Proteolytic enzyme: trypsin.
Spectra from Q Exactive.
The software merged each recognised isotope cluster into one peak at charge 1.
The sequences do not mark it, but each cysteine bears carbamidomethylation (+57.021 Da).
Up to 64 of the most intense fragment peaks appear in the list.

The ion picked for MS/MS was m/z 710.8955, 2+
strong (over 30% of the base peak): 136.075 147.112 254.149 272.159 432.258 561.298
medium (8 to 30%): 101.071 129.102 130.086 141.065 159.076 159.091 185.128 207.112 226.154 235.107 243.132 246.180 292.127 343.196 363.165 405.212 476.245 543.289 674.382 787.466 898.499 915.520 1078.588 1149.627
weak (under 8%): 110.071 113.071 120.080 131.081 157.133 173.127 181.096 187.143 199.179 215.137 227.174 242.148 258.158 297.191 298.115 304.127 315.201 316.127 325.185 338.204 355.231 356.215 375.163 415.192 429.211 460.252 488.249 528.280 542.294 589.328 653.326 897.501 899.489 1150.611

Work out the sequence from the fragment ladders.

From precursor m/z 710.8955 and charge 2+, the neutral mass comes to 1419.776 Da.

The y series goes from the C-terminus, and its starting value is water plus a proton (19.018):
y1 147.112: +128.094 = K
y2 246.180: +99.068 = V
y3 432.258: +186.078 = W
y4 561.298: +129.040 = E
y5 674.382: +113.084 = L/I
y6 787.466: +113.084 = L/I
y7 915.520: +128.054 = Q
y8 1078.588: +163.068 = Y
y9 1149.627: +71.039 = A
The last y ion falls 271.16 short of MH+, which corresponds to an unread stretch

The b-ion series, read from the N-terminus, with a start of 1.007 (one proton):
b2 159.076: +158.069 = possibly A + S, or G + T
b3 272.159: +113.083 = L/I
b4 343.196: +71.037 = A

Result: [gap 158.069]LAYQLLEWVK, incomplete where a mass is shown. I and L are not distinguished.

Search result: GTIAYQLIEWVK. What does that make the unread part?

158.069 Da is GT, whose residues add up to 158.069.
Calculated mass 1419.776 Da; observed 1419.776 Da.

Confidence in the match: 0.99
Matched peaks: y1+ (147.112); y2+ (246.180); y3+ (432.258); y4+ (561.298); y5+ (674.382); y6+ (787.466); y7+ (915.520); y8+ (1078.588); y9+ (1149.627); b2+ (159.076); b3+ (272.159); b4+ (343.196); y1-H2O+ (129.102); y1-NH3+ (130.086); y4-H2O+ (543.289); y7-NH3+ (898.499); b2-H2O+ (141.065); b3-H2O+ (254.149); b4-H2O+ (325.185); b5-H2O+ (488.249); a2+ (131.081); a4+ (315.201); IA-CO internal (157.133); IA internal (185.128); TI-CO internal (187.143); LI-CO internal (199.179); AY-CO internal (207.112); TI internal (215.137); LI internal (227.174); AY internal (235.107); QL internal (242.148); IE internal (243.132); YQ internal (292.127); EW-H2O internal (298.115); EW internal (316.127); LIE-H2O internal (338.204); QLI internal (355.231); LIE internal (356.215); AYQ internal (363.165); YQL internal (405.212); EWV internal (415.192); IEW internal (429.211); IAYQ internal (476.245); IEWV internal (528.280); LIEW internal (542.294); immonium Q (101.071); immonium Y (136.075); immonium W (159.091)